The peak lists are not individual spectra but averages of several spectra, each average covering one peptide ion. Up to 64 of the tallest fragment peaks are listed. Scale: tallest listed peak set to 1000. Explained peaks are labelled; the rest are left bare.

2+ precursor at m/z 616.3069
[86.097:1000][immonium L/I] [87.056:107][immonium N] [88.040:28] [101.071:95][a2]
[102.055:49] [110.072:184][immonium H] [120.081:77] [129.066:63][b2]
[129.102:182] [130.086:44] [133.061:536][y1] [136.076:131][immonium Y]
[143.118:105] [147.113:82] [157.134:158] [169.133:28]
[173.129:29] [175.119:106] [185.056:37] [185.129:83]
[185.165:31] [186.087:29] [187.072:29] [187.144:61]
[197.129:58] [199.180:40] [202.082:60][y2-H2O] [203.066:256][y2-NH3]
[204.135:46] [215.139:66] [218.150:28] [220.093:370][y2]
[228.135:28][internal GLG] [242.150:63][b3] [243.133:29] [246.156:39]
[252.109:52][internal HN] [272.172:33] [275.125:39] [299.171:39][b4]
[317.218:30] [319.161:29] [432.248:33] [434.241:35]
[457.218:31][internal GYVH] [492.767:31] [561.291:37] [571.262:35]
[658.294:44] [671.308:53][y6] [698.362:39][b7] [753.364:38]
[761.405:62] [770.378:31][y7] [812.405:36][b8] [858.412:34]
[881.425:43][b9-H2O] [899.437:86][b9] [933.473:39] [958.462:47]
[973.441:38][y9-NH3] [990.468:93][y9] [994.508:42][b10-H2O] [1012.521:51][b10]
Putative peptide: AGLGYVHNSLSN
Confidence: very strong, 99%
Modifications: none
Intensity explained: 63%
Cleavages seen: 10 of 11
Protein match: Outer membrane protein assembly factor BamA (bamA, P0A940)
Organism: Escherichia coli

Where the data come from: Origin (species): Escherichia coli. The fragments were produced by HCD.